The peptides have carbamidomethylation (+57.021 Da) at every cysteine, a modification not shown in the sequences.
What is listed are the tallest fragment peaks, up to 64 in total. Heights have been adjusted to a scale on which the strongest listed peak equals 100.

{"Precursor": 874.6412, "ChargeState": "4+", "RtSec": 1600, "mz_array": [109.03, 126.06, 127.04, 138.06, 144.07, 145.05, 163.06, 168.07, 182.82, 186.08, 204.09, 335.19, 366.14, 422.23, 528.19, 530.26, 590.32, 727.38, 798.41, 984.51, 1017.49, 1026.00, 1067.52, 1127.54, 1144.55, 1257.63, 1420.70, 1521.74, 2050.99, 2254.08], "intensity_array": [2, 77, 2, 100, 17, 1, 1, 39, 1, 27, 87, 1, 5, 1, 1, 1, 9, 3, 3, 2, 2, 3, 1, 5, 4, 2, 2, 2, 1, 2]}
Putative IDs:
1) SSLNQTYICSVAHPASSTK plus an N-glycan near 1445 Da; its composition is open 90%
Neutral mass: 3494.536 Da
Fragment ions: 335.19 y3, 422.23 y4, 590.32 y6, 727.38 y7, 798.41 y8, 984.51 y10, 1144.55 y11, 1257.63 y12, 1420.70 y13, 1521.74 y14, 530.26 b5, 138.06 ox HexNAc fragment, 144.07 ox HexNAc fragment, 168.07 ox HexNAc-2H2O, 186.08 ox HexNAc-H2O, 204.09 ox HexNAc, 366.14 ox HexHexNAc, 528.19 ox Hex2HexNAc, 1026.00 Y0^2, 1127.54 Y1^2, 2050.99 Y0, 2254.08 Y1

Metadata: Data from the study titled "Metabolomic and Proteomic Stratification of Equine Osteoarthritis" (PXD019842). organism=Equus caballus. Recorded for this sample: material: synovial fluid; extract: native (no depletion). The proteins were cleaved with trypsin. The experiment used Q Exactive as its mass spectrometer.